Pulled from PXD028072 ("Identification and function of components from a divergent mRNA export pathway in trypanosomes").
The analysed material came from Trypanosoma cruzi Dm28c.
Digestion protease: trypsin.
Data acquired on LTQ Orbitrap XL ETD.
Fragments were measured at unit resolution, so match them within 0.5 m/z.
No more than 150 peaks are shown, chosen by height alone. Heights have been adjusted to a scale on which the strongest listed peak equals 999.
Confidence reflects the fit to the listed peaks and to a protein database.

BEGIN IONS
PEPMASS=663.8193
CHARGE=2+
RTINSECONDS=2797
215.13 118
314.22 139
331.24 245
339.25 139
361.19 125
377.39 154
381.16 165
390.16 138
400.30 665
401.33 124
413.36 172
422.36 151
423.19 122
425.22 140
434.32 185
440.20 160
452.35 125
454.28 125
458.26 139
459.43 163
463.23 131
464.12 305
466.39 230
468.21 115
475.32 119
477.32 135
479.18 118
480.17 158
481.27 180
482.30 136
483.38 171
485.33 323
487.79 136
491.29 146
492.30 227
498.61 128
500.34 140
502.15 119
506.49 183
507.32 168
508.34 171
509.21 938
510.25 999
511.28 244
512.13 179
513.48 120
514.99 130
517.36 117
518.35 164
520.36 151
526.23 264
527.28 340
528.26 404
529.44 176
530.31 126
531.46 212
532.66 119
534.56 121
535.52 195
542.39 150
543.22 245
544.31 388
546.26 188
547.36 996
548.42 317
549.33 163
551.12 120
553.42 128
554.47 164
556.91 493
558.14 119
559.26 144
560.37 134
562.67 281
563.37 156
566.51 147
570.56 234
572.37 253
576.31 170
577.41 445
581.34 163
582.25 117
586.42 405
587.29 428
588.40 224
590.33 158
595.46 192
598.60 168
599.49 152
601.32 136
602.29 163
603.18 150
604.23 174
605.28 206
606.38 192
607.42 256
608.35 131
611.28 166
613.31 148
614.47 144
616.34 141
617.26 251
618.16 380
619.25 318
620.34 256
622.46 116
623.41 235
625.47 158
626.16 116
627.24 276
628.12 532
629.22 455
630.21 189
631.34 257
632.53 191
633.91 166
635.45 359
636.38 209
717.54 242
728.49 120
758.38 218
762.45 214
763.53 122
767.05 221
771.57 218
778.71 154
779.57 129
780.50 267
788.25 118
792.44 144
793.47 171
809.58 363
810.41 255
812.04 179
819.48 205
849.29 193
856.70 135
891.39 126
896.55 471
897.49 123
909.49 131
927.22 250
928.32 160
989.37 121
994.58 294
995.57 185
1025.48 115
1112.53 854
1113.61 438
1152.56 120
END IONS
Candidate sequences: {"TISESFDFPQR": "high, 99%"}
Modified residues: none
Calculated mass: 1325.6252 Da
Precursor mass error: -0.9 ppm
From protein: Methyltransferase type 11 domain-containing protein (TCDM_07419, V5AUM3)
Precursor neutral mass: 1325.624 Da
Residues whose order the peaks leave open: T1-I2, F6-D7, P9-Q10
Peak labels: b2 at 215.13, y3 at 400.30, y3 isotope at 401.33, b5-H2O at 500.34, b5 at 518.35, y4 at 547.36, y4 isotope at 548.42, y9++ at 556.91, y6 at 809.58, y7 at 896.55, y7 isotope at 897.49, b8-H2O at 909.49, y8 at 1025.48, y9 at 1112.53, y9 isotope at 1113.61, b10 at 1152.56